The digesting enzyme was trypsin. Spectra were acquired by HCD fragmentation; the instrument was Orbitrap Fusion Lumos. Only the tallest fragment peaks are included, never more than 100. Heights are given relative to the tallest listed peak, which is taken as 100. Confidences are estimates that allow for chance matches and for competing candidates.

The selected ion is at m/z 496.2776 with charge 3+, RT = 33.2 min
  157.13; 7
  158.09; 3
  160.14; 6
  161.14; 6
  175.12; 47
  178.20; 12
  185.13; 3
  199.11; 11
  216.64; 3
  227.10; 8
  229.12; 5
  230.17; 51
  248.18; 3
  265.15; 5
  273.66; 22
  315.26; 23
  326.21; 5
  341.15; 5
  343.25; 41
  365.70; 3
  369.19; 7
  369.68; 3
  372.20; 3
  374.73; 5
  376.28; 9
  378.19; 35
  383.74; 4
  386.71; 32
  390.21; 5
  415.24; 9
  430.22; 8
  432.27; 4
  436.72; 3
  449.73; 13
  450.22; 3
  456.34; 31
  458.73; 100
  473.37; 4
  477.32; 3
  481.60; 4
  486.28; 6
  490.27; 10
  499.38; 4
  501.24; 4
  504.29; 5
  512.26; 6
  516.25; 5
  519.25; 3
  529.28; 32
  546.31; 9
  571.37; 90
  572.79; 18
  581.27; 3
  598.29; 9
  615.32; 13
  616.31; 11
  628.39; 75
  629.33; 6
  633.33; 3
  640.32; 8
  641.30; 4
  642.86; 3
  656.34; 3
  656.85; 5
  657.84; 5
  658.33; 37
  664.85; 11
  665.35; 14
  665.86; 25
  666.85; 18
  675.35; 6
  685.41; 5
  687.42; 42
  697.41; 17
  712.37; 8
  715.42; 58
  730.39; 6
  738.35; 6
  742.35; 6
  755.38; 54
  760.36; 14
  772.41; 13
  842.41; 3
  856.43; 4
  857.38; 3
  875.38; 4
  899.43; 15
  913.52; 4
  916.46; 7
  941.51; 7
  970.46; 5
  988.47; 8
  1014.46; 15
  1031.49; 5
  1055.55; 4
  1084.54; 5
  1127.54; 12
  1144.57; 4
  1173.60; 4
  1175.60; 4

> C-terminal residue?
Arginine (R)

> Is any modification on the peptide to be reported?
Reportable modification: yes; a TMT 6/10/11-plex tag on the N-terminus.

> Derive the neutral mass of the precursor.
Evaluating 3 × (m/z − 1.00728) gives 1485.811 Da.

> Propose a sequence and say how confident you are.
(tmt)-ILDGSPENTRR - 99%

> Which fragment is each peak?
175.12 y1
432.27 y3
216.64 y3 2+
546.31 y4
273.66 y4 2+
675.35 y5
772.41 y6
386.71 y6 2+
430.22 y7 2+
916.46 y8
458.73 y8 2+
1031.49 y9
516.25 y9 2+
1144.57 y10
572.79 y10 2+
343.25 b1
456.34 b2
571.37 b3
628.39 b4
715.42 b5
941.51 b7
1055.55 b8
656.85 b10 2+
158.09 y1-NH3
415.24 y3-NH3
529.28 y4-NH3
265.15 y4-NH3 2+
658.33 y5-NH3
755.38 y6-NH3
378.19 y6-NH3 2+
842.41 y7-NH3
899.43 y8-NH3
449.73 y8-H2O 2+
450.22 y8-NH3 2+
1014.46 y9-NH3
1127.54 y10-NH3
697.41 b5-H2O
315.26 a1
687.42 a5
913.52 a7
490.27 prec-H2O 3+
199.11 internal PE-CO
227.10 internal PE
229.12 internal LD
341.15 internal PEN
372.20 internal NTR
501.24 internal ENTR
598.29 internal PENTR
230.17 intact tag